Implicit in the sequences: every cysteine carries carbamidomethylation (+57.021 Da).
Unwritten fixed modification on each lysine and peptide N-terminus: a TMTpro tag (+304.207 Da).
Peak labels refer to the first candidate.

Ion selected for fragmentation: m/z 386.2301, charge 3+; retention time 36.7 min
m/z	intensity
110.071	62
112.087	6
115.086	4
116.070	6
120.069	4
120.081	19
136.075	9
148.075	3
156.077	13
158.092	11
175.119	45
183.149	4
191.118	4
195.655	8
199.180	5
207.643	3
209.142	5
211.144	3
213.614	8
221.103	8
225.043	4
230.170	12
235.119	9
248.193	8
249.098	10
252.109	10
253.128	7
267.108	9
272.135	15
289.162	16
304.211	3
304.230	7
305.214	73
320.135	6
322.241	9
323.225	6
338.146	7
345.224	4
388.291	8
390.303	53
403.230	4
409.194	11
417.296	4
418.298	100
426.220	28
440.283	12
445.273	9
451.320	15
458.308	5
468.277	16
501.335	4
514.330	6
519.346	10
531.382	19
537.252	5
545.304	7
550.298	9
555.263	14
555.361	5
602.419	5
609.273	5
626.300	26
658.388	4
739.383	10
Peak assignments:
* 175.119 = y1
* 289.162 = y2
* 426.220 = y3
* 213.614 = y3^2+
* 555.263 = y4
* 626.300 = y5
* 739.383 = y6
* 418.298 = b1
* 531.382 = b2
* 602.419 = b3
* 158.092 = y1-NH3
* 272.135 = y2-NH3
* 409.194 = y3-NH3
* 537.252 = y4-H2O
* 609.273 = y5-NH3
* 390.303 = a1
* 249.098 = int EH-H2O
* 252.109 = int HN
* 267.108 = int EH
* 320.135 = int AEH-H2O
* 338.146 = int AEH
* 110.071 = imm(H)
* 112.087 = imm(R-NH3)
* 305.214 = intact tag
Ranked matches: {"IIAEHNR": "99%"}
Modified residues: only the fixed ones
Theoretical neutral mass: 1155.6685 Da
Mass error: -0.0 ppm
Matched intensity: 66%
Bonds covered: 6 of 6
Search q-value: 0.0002

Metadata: In terms of species, the sample is from Mus musculus. The sample: material: chondrocytes; extract: total protein (unenriched); fraction: 03. Digested with trypsin. Tandem mass spectra were obtained on Orbitrap Fusion Lumos.